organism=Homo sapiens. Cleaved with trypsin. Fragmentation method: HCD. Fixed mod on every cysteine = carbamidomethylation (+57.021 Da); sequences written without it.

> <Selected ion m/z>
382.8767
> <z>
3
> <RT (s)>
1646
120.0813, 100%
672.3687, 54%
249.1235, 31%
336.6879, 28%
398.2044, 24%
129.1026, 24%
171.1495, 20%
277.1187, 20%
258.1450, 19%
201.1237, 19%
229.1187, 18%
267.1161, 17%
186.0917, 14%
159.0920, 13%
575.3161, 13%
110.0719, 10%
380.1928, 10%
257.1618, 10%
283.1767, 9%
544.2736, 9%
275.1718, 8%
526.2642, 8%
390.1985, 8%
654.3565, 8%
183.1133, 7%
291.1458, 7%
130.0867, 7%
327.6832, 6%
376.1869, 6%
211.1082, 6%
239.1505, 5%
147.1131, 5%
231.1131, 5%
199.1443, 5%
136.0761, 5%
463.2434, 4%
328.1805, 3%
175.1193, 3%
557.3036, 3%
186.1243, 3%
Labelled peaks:
147.11 y1 +K
275.17 y2 +Q
390.20 y3 +N[Deamidated]
575.32 y5 +GK
672.37 y6 +P
336.69 y6 2+
277.12 b2 +FE
376.19 b3 +V
129.10 y1-H2O
130.09 y1-NH3
257.16 y2-H2O
258.15 y2-NH3
249.12 a2
171.15 internal VV-CO
186.12 internal GK
199.14 internal VV
201.12 internal EV-CO
211.11 internal EV-H2O
229.12 internal EV
283.18 internal PGK
398.20 internal PGKN[Deamidated]
526.26 internal PGKN[Deamidated]Q
120.08 imm. F
Suggested sequence: FEVVPGKN[Deamidated]QK (confidence 0.99)
Modifications: deamidation on N8
Theoretical neutral mass: 1145.6081 Da
Protein match: Microprocessor complex subunit DGCR8 (DGCR8, Q8WYQ5)
Position in protein: 641-650
Observed mass: 1145.608 Da